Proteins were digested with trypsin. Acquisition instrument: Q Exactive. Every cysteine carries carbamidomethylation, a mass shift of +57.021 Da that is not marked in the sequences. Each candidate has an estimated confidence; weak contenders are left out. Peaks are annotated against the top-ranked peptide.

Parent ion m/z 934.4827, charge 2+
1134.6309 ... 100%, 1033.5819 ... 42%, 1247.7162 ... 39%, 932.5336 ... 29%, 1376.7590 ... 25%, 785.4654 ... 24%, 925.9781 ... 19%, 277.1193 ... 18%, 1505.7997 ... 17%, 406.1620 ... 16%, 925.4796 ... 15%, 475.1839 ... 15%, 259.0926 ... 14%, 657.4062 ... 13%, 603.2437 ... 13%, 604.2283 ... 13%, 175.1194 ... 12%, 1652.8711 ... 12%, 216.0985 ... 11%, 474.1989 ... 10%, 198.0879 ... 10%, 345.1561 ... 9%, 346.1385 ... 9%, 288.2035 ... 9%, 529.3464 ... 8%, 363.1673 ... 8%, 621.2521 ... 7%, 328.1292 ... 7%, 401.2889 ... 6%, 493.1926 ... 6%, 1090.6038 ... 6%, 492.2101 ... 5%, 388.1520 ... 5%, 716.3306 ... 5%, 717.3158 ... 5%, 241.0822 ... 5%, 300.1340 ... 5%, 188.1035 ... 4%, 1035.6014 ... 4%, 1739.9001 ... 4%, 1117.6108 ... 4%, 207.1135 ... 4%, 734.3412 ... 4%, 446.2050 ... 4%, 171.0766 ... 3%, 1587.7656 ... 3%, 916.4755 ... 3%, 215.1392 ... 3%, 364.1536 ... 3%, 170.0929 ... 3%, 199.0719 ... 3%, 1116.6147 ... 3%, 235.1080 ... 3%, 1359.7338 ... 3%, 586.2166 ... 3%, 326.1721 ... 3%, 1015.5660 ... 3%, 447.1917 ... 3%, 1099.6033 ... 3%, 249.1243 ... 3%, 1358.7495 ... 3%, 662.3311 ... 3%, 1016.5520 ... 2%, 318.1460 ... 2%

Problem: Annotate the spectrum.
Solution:
ion	m/z
y(1) +R	175.1194
y(2) +L	288.2035
y(3) +I	401.2889
y(4) +Q	529.3464
y(5) +Q	657.4062
y(6) +Q	785.4654
y(7) +F	932.5336
y(8) +T	1033.5819
y(9) +T	1134.6309
y(10) +I	1247.7162
y(11) +E	1376.7590
y(12) +E	1505.7997
y(13) +F	1652.8711
y(14) +S	1739.9001
b(2) +QS	216.0985
b(3) +F	363.1673
b(4) +E	492.2101
b(5) +E	621.2521
b(6) +I	734.3412
y(8)-H2O	1015.5660
y(8)-NH3	1016.5520
y(9)-H2O	1116.6147
y(9)-NH3	1117.6108
y(11)-H2O	1358.7495
y(11)-NH3	1359.7338
b(2)-H2O	198.0879
b(2)-NH3	199.0719
b(3)-H2O	345.1561
b(3)-NH3	346.1385
b(4)-H2O	474.1989
b(4)-NH3	475.1839
b(5)-H2O	603.2437
b(5)-NH3	604.2283
b(6)-H2O	716.3306
b(6)-NH3	717.3158
a(2)	188.1035
parent-H2O++	925.4796
parent-NH3++	925.9781
internal-SF-CO	207.1135
internal-IT	215.1392
internal-SF	235.1080
internal-EE-H2O	241.0822
internal-TF	249.1243
internal-EE	259.0926
internal-FE	277.1193
internal-SFE	364.1536
internal-FEE-H2O	388.1520
internal-FEE	406.1620
internal-SFEE	493.1926

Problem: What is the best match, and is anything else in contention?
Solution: QSFEEITTFQQQILR
Conf.: confident, 99%

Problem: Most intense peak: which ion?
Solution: m/z 1134.6309: y(9), the last 9 residues (TTFQQQILR), charge 1+.

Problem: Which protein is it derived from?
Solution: Ras-like protein (FUG_LOCUS350215, A0A2H3FRR1, Gibberella zeae), residues 95 to 109.

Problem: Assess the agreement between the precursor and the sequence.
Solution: The expected m/z is 934.4811, making the error +1.7 ppm.